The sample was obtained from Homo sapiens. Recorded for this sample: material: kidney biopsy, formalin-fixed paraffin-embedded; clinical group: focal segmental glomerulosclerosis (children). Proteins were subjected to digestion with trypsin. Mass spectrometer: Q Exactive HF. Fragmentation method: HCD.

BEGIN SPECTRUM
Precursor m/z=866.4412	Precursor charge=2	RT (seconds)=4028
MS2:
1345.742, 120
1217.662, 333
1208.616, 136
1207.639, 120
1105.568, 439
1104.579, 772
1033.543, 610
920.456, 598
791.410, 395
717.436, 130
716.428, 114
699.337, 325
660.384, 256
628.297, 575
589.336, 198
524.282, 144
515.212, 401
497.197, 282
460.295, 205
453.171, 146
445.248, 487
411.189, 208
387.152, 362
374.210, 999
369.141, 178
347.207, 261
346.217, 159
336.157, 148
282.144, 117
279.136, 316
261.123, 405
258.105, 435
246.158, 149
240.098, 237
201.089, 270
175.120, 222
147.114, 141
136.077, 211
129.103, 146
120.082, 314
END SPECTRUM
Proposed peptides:
1. [Formyl]-TQEQLALEMAELTAR, probable
Mods: formylation on the N-terminus
Monoisotopic mass: 1730.8509 Da
Explained intensity: 56%
Bond coverage: 12 of 14
From protein: Moesin (MSN, P26038)
Position in protein: 413-427
Neutral mass: 1730.868 Da
Assigned peaks: 175.120 (y1+) | 246.158 (y2+) | 347.207 (y3+) | 460.295 (y4+) | 589.336 (y5+) | 791.410 (y7+) | 920.456 (y8+) | 1033.543 (y9+) | 1104.579 (y10+) | 1217.662 (y11+) | 258.105 (b2+) | 387.152 (b3+) | 515.212 (b4+) | 628.297 (b5+) | 699.337 (b6+) | 240.098 (b2-H2O+) | 369.141 (b3-H2O+) | 497.197 (b4-H2O+) | 201.089 (internal-AE)